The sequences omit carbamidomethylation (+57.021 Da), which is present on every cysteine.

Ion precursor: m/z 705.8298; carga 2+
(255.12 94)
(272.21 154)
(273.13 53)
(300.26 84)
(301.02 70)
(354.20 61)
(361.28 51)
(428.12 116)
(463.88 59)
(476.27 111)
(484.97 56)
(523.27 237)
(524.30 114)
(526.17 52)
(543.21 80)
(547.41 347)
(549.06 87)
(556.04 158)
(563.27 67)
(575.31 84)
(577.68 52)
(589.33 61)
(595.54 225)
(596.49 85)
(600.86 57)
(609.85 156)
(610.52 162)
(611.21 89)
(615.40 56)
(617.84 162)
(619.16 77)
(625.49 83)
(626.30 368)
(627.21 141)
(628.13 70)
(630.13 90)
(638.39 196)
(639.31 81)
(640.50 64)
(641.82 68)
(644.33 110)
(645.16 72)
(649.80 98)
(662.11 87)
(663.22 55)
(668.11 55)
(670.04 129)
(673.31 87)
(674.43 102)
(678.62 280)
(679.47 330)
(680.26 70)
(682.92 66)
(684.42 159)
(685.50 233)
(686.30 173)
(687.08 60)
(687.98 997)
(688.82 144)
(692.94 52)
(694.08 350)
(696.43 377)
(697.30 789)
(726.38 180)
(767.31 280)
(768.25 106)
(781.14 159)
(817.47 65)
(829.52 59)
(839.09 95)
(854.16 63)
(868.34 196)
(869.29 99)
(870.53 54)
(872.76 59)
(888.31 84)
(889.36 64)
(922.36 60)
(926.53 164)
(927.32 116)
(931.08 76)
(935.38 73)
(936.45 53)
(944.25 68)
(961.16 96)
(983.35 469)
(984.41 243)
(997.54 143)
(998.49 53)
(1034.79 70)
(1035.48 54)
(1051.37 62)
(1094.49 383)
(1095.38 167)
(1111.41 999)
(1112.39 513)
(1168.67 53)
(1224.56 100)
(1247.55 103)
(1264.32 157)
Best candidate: WLQDTEDYNVK [very strong]
Modified residues: none | Monoisotopic mass: 1409.6463 Da | Precursor mass error: -0.9 ppm | Bond coverage: 8 of 10 | Source protein: Acyl-coenzyme A oxidase (KP509_11G062900, A0A8T2TVZ3) | Organism: Ceratopteris richardii
Ion assignments: y9 1111.41, y9 isotope 1112.39, y8 983.35, prec-H2O++ 696.43, b5-H2O 626.30, y6 767.31, y8 isotope 984.41, y4 523.27, y7 868.34, y5 638.39, a2 272.21, b3 428.12, b5 644.33, y6 isotope 768.25, b10-NH3 1247.55, y10 1224.56, y7 isotope 869.29, b2 300.26, b7 888.31, y5 isotope 639.31, b4 543.21, b8 1051.37, b4-NH3 526.17

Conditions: Sample organism: Ceratopteris richardii. Sample conditions: run type: fraction series; material: frond extract; extract: native extract, size exclusion chromatography. For digestion, trypsin was used. Tandem mass spectra were obtained on Orbitrap Fusion. Fragment m/z values are accurate only to about 0.5.